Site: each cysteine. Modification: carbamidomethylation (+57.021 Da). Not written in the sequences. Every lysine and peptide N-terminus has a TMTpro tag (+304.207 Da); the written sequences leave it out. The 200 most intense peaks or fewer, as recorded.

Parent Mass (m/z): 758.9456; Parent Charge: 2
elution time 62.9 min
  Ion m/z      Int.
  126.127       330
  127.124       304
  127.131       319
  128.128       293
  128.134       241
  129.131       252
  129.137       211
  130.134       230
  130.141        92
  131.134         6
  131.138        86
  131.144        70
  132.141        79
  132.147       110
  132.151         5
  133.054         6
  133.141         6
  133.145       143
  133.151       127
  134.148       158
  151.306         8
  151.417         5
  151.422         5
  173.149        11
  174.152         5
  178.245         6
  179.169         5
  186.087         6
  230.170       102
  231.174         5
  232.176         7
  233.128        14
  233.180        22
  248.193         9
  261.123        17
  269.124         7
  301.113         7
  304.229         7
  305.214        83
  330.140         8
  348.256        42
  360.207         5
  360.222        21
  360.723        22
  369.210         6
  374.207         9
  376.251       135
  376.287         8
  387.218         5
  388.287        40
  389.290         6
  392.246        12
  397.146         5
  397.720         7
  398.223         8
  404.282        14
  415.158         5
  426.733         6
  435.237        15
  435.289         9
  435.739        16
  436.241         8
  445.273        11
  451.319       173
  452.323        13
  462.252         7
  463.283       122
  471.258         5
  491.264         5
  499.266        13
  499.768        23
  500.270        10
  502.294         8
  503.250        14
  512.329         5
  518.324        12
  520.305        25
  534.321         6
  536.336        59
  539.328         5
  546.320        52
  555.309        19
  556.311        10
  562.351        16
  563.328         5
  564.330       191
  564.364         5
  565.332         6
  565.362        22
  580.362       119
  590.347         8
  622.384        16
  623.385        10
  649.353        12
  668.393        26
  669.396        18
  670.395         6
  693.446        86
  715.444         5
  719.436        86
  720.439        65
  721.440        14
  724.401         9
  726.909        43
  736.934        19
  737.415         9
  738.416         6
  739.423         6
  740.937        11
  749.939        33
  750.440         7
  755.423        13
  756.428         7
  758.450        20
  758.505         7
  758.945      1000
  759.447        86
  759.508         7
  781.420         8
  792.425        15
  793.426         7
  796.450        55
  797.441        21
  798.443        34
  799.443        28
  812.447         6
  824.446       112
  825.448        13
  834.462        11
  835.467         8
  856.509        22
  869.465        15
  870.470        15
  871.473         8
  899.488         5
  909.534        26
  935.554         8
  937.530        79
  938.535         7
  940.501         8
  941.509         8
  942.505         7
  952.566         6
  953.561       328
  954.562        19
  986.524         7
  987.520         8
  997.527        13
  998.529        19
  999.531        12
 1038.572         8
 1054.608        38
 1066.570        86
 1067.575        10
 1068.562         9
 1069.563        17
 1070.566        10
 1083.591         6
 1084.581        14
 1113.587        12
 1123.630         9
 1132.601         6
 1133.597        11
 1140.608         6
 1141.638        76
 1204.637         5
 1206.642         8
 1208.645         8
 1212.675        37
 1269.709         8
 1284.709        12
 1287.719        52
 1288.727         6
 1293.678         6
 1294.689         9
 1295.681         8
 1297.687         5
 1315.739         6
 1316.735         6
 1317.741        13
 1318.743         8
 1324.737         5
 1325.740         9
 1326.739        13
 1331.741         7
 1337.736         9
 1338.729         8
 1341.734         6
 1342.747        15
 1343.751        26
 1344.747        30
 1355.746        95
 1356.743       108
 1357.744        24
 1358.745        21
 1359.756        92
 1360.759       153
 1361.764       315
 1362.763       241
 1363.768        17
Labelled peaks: 451.319 is y1, 580.362 is y2, 693.446 is y3, 856.509 is y4, 953.561 is y5, 1054.608 is y6, 1141.638 is y7, 376.251 is b1, 463.283 is b2, 564.330 is b3, 824.446 is b5, 937.530 is b6, 1066.570 is b7, 562.351 is y2-H2O, 935.554 is y5-H2O, 1123.630 is y7-H2O, 445.273 is b2-H2O, 546.320 is b3-H2O, 348.256 is a1, 435.289 is a2, 536.336 is a3, 796.450 is a5, 909.534 is a6, 1038.572 is a7, 749.939 is precursor-H2O^2, 758.945 is precursor^2, 233.128 is int PY-CO, 261.123 is int PY, 374.207 is int PYI, 503.250 is int PYIE, 305.214 is tag ion, 126.127 is reporter, 127.124 is reporter, 127.131 is reporter, 128.128 is reporter, 128.134 is reporter, 129.131 is reporter, 129.137 is reporter, 130.134 is reporter, 130.141 is reporter, 131.134 is reporter, 131.138 is reporter, 131.144 is reporter, 132.141 is reporter, 132.147 is reporter, 132.151 is reporter, 133.141 is reporter, 133.145 is reporter, 133.151 is reporter, 134.148 is reporter, 452.323 is y1 13C, 565.332 is b3 13C, 750.440 is precursor-H2O^2 13C, 759.447 is precursor^2 13C, 825.448 is b5 13C, 938.535 is b6 13C, 954.562 is y5 13C, 1067.575 is b7 13C
Plausible peptides: {"ASTPYIEK": "99%"}
PTMs: only the fixed ones
Formula: C57[13C]14H115N11[15N]4O20
Calculated mass: 1515.8794 Da
Cleavages seen: 7 of 7
Probable co-eluting peptide: SYLSGGAGAAGGGGADPGNK, charge 3, m/z 758.07; its peaks: 555.309 is b2, 565.362 is y2, 622.384 is y3, 668.393 is b3, 719.436 is y4, 755.423 is b4, 812.447 is b5, 834.462 is y5, 869.465 is b6, 940.501 is b7, 997.527 is b8, 1068.562 is b9

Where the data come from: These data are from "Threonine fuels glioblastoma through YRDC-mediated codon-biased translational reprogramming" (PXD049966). Sample organism: Homo sapiens. The study asks how threonine and the tRNA t6A-modifying enzyme YRDC support elevated translation in glioblastoma stem cells. Proteomes of patient-derived glioblastoma stem cells grown in control or threonine-altered medium were compared using multiplexed TMTpro labelling. Recorded for this sample: strain: GSC456; material: glioblastoma stem cells; health: glioblastoma; fraction: 04. Cleaved with trypsin. Measured on Orbitrap Fusion Lumos (HCD).